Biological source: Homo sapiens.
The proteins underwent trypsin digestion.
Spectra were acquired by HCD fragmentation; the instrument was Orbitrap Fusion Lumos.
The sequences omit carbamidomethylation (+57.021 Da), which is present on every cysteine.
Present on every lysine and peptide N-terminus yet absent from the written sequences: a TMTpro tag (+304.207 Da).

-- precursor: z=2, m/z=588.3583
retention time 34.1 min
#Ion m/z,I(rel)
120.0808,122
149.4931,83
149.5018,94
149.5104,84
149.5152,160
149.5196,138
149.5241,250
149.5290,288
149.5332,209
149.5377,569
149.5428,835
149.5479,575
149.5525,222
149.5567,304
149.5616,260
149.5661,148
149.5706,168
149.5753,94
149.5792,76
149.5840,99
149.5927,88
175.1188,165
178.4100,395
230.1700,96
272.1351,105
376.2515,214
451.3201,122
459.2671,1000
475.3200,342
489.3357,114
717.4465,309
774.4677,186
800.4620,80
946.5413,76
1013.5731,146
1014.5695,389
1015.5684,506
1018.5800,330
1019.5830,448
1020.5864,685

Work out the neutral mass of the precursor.
A neutral mass of 1174.702 Da follows from (m/z − 1.00728) × 2.

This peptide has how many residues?
It has 8 residues.

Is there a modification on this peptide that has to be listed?
Negative.

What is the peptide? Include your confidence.
ALLDGLNR (prob. 0.98)

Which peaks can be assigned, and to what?
459.27: y4; 717.45: b4; 376.25: b1; 774.47: b5; 175.12: y1; 489.34: b2; 272.14: y2-NH3; 800.46: y7

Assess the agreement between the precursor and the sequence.
Computed m/z 588.3570, giving +2.2 ppm error.

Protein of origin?
Cytoplasmic tRNA 2-thiolation protein 1 (CTU1, Q7Z7A3), residues 303 to 310.